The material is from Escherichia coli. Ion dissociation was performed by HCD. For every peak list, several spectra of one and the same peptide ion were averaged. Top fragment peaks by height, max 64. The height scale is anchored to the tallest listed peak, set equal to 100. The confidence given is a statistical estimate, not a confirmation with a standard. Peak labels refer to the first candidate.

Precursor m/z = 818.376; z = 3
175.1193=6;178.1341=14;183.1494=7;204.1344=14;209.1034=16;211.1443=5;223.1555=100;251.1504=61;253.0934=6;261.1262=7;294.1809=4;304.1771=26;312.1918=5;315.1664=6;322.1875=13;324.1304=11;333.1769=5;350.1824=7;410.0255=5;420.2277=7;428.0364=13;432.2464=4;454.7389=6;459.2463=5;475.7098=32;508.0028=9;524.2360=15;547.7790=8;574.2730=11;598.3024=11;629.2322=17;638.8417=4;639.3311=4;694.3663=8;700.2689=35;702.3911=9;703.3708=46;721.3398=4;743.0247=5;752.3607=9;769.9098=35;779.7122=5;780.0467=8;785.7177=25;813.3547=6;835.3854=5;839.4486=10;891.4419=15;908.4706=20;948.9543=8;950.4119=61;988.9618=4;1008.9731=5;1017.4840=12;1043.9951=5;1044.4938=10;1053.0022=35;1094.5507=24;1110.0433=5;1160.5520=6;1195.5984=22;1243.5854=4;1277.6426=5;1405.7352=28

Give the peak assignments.
- 204.1344: y(2)
- 333.1769: y(3)
- 432.2464: y(4)
- 702.3911: y(6)
- 839.4486: y(7)
- 420.2277: y(7)++
- 752.3607: y(12)++
- 251.1504: b(2)
- 322.1875: b(3)
- 459.2463: b(4)
- 574.2730: b(5)
- 721.3398: b(6)
- 835.3854: b(7)
- 950.4119: b(8)
- 475.7098: b(8)++
- 524.2360: b(9)++
- 1160.5520: b(10)
- 315.1664: y(3)-H2O
- 908.4706: y(8)-H3PO4
- 454.7389: y(8)-H3PO4++
- 1094.5507: y(9)-H3PO4
- 547.7790: y(9)-H3PO4++
- 1195.5984: y(10)-H3PO4
- 598.3024: y(10)-H3PO4++
- 1405.7352: y(12)-H3PO4
- 703.3708: y(12)-H3PO4++
- 891.4419: y(15)-H3PO4++
- 948.9543: y(16)-H3PO4++
- 1017.4840: y(17)-H3PO4++
- 1053.0022: y(18)-H3PO4++
- 304.1771: b(3)-H2O
- 1243.5854: b(11)-H2O
- 223.1555: a(2)
- 785.7177: prec-H3PO4+++
- 183.1494: internal PL-CO
- 209.1034: internal AH
- 211.1443: internal PL
- 253.0934: internal HD
- 294.1809: internal PLT-H2O
- 312.1918: internal PLT
- 324.1304: internal AHD

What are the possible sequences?
HIAHDFNDPLTWS(ph)HNRVEGK [99%]

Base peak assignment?
m/z 223.1555 = a(2); the first 2 residues (HI), charge 1+, minus CO.